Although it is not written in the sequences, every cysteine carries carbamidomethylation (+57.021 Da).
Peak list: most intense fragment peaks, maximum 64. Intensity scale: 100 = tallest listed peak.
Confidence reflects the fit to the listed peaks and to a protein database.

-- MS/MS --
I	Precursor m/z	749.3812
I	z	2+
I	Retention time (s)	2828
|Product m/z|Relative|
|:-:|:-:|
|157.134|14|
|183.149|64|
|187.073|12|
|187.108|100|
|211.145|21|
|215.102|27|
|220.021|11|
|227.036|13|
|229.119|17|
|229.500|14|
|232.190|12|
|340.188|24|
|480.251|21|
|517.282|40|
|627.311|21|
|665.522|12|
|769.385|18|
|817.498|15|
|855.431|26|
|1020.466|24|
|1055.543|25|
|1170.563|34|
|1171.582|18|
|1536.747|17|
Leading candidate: DVLDSLLDFGFEK (99%)
PTMs: none; Formula: C69H104N14O23; Theoretical neutral mass: 1496.7399 Da; Precursor error: +5.3 ppm; Matched intensity: 45%; Bond coverage: 6 of 12; Neutral mass: 1496.748 Da
Interpreted peaks: a2 (187.108), b2 (215.102), internal LD (229.119), y4 (480.251), y5 (627.311), y7 (855.431), y9 (1055.543), y10 (1170.563)

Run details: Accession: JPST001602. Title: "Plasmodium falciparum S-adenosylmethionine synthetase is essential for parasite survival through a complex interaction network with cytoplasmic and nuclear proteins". Experimental condition: organism: Plasmodium falciparum; strain: NF54; extract: streptavidin pull-down of biotinylated proteins; method: nanoLC-MS/MS Orbitrap Exploris 480 DDA positive mode. Proteolysis was carried out with trypsin. Acquired with HCD fragmentation.